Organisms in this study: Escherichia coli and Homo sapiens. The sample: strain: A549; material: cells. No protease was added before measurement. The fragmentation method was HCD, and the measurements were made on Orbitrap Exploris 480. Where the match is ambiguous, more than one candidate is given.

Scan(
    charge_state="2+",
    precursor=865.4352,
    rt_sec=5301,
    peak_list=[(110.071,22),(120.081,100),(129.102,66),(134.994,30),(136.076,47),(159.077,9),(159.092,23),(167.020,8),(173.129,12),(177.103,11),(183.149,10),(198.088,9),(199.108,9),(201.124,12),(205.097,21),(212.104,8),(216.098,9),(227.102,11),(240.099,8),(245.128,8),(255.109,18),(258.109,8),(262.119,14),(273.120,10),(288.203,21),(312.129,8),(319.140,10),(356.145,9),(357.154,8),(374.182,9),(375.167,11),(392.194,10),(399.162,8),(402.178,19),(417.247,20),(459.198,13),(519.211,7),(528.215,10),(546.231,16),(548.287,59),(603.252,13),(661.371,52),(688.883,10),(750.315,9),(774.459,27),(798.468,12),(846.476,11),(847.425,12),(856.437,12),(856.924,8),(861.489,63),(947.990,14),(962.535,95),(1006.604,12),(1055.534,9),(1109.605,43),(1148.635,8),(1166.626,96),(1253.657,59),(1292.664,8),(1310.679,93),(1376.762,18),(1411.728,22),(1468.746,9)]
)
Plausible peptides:
* FGGGTGSGFTSLLMERL (very strong, 99%)
Formula: C76H120N20O24S; Calculated mass: 1728.8505 Da; Precursor error: +3.1 ppm; Intensity explained: 68%; Backbone bonds with an ion: 14 of 16; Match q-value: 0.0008; Neutral mass: 1728.856 Da; Order not fixed by the main ion series: F1-G2, R16-L17
Peak labels: 288.203 [y2] | 417.247 [y3] | 548.287 [y4] | 661.371 [y5] | 774.459 [y6] | 861.489 [y7] | 962.535 [y8] | 1109.605 [y9] | 1166.626 [y10] | 1253.657 [y11] | 1310.679 [y12] | 1411.728 [y13] | 1468.746 [y14] | 205.097 [b2] | 262.119 [b3] | 319.140 [b4] | 1292.664 [y12-H2O] | 402.178 [b5-H2O] | 459.198 [b6-H2O] | 546.231 [b7-H2O] | 603.252 [b8-H2O] | 750.315 [b9-H2O] | 177.103 [a2] | 856.437 [parent-H2O(2+)] | 856.924 [parent-NH3(2+)] | 159.077 [internal GT] | 173.129 [internal SL-CO] | 198.088 [internal GGT-H2O] | 201.124 [internal SL] | 216.098 [internal GGT] | 273.120 [internal GGGT] | 120.081 [imm(F)]